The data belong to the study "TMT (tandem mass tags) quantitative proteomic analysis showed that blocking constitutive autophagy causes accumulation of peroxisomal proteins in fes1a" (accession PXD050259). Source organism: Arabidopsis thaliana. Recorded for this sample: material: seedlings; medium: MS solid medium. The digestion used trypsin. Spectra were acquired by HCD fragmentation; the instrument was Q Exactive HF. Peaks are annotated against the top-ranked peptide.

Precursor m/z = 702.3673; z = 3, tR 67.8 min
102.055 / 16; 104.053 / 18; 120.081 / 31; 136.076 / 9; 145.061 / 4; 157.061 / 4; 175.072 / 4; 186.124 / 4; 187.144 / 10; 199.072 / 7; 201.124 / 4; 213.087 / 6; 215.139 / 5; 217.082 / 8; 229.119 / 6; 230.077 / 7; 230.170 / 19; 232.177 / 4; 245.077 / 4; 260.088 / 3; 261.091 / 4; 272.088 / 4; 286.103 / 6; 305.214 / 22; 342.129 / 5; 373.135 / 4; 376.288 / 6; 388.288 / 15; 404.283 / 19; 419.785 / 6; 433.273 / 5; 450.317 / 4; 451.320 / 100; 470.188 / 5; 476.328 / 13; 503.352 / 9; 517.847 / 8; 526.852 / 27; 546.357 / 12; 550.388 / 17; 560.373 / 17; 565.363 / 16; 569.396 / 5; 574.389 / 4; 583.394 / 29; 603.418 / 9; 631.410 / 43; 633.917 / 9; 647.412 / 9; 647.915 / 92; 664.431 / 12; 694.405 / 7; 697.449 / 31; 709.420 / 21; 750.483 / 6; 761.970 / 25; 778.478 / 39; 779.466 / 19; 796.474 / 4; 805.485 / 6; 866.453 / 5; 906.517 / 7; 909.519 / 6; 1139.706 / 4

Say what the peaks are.
imm E: 102.055
imm M: 104.053
imm F: 120.081
internal SGD: 260.088
tag ion: 305.214
a1: 376.288
b1: 404.283
y1: 451.320
b2: 503.352
b3: 560.373
y2: 565.363
a4: 603.418
b4: 631.410
y3: 694.405
a5: 750.483
b5: 778.478
y5: 866.453
b6: 909.519

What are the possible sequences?
[+304.2071]-VVGAFMEGGSGDENK[+304.2071] 99%